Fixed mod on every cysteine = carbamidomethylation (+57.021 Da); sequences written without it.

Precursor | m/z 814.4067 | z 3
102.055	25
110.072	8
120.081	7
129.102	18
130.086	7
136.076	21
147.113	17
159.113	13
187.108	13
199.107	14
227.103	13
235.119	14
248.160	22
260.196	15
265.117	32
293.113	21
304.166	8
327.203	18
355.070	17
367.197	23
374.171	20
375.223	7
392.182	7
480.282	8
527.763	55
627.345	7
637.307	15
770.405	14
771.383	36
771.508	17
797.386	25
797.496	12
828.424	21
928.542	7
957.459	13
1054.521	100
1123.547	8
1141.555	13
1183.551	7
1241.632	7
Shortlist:
- EYVLPHFSVSVEPESNFIGYK (prob. 99%)
Formula: C115H165N25O34
Cleavages seen: 10 of 20
Observed mass: 2440.198 Da
Ion assignments:
a1	102.055
imm H	110.072
imm F	120.081
y1-18	129.102
y1-17	130.086
imm Y	136.076
y1	147.113
int(SV-28)	159.113
int(SV)	187.108
int(EP-28)	199.107
int(EP)	227.103
int(PH)	235.119
a2	265.117
b2	293.113
y3	367.197
b3-18	374.171
b3	392.182
y4	480.282
y9(2+)	527.763
y5	627.345
y7	828.424
y8	957.459
y9	1054.521
y10	1183.551

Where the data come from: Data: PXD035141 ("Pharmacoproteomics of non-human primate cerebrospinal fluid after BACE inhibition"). The sample analysed here came from Macaca mulatta. Recorded for this sample: material: cerebrospinal fluid. Protein cleavage by trypsin. MS/MS on Q Exactive, fragmentation by HCD.